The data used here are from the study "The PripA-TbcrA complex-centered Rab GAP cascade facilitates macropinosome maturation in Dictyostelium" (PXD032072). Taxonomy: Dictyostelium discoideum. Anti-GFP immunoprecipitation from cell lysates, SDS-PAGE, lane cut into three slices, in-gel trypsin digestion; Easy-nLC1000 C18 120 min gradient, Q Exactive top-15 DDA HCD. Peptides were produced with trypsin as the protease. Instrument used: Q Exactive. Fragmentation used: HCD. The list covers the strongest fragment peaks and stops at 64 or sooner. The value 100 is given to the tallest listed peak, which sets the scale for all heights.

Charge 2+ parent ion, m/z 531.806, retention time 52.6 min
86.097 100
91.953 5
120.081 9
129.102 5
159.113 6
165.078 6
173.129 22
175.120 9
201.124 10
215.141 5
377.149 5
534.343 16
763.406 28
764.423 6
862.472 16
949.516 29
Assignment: ISVNDFVLR
Match confidence: 99%
Mods: none
Monoisotopic mass: 1061.5869 Da
Share of listed intensity explained: 82%
Bond coverage: 5 of 8
Protein: Pyruvate dehydrogenase complex subunit homolog DDB_G0271564, mitochondrial (pdhX, Q86AD5)
Protein positions: 179-187
Organism: Dictyostelium discoideum
Order not fixed by the main ion series: N4-D5, F6-L8
Labelled peaks: 86.10 imm L/I, 120.08 imm F, 173.13 a2, 175.12 y1, 201.12 b2, 377.15 NDF internal, 534.34 y4, 763.41 y6, 949.52 y8